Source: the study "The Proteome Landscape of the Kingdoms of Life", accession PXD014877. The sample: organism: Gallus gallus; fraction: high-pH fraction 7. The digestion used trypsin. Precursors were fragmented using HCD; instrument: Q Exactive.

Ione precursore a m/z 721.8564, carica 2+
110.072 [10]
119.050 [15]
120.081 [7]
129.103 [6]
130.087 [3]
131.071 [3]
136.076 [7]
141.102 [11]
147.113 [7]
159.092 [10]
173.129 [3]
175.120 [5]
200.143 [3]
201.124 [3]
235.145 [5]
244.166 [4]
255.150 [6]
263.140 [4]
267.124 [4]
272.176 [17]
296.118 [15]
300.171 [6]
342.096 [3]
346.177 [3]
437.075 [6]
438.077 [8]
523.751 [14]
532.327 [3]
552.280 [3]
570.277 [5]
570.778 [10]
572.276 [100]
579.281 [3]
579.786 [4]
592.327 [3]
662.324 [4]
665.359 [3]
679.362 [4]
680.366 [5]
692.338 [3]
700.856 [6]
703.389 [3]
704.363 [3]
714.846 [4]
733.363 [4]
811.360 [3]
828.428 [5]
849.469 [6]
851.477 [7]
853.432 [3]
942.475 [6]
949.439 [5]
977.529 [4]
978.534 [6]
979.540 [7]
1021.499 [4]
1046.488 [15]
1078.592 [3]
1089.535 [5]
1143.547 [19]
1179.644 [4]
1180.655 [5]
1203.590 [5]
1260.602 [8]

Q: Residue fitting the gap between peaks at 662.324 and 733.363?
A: Between the peaks lies a gap of 71.039, matching alanine (A), for which the residue mass is 71.037.

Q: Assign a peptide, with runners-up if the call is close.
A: WLPPSEAGSQGWK
Confidence in the match: near certain

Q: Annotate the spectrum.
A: {"y1-H2O": 129.103, "y1-NH3": 130.087, "y1": 147.113, "Imm-W": 159.092, "a2": 272.176, "b2": 300.171, "y10(2+)": 523.751, "y11(2+)": 572.276, "y6": 662.324, "b6-H2O": 692.338, "y7": 733.363, "y9": 949.439, "y10": 1046.488, "y11": 1143.547}

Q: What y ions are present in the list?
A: y1, y6, y7, y9, y10 and y11.

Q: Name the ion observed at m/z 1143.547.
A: m/z 1143.547 = y11; the last 11 residues (PPSEAGSQGWK), charge 1+.

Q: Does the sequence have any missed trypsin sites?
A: No missed cleavages.